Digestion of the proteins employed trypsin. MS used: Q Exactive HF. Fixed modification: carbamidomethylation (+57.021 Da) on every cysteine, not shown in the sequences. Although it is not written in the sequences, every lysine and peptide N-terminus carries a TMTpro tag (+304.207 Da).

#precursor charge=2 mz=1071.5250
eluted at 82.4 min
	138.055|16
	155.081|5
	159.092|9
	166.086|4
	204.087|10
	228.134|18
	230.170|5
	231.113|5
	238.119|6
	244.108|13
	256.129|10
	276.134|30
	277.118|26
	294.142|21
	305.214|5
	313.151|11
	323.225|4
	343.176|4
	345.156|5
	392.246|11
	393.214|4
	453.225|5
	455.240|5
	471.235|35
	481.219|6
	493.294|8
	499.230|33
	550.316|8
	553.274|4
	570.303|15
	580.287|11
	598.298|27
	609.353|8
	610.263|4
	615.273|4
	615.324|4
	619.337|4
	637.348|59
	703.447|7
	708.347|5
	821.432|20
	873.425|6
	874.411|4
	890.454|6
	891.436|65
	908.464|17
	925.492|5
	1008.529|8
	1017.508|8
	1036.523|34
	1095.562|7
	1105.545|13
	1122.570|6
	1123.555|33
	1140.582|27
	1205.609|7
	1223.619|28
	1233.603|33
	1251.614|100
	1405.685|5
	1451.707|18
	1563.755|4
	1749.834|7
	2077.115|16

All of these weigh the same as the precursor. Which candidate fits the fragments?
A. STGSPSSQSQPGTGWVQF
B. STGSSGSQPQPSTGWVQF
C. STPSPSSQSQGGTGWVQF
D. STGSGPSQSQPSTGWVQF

A, i.e. STGSPSSQSQPGTGWVQF.

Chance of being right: 99%
Peak labels:
155.081	int. PG
159.092	imm W
166.086	y_1+
228.134	int. VQ
238.119	int. PGT-H2O
244.108	int. GW
256.129	int. PGT
276.134	y_2-H2O+
277.118	y_2-NH3+
294.142	y_2+
305.214	cleaved tag
313.151	int. SQP
343.176	int. GWV
345.156	int. TGW
392.246	b_1+
393.214	y_3+
471.235	int. GWVQ
493.294	b_2+
499.230	int. PGTGW
550.316	b_3+
598.298	int. PGTGWV
609.353	a_4+
615.273	int. PSSQSQ
619.337	b_4-H2O+
637.348	b_4+
821.432	b_6+
873.425	y_8-H2O+
874.411	y_8-NH3+
890.454	b_7-H2O+
891.436	y_8+
908.464	b_7+
1008.529	a_8+
1036.523	b_8+
1095.562	a_9+
1105.545	b_9-H2O+
1123.555	b_9+
1223.619	a_10+
1233.603	b_10-H2O+
1251.614	b_10+
1405.685	b_12+
1563.755	b_14+
1749.834	b_15+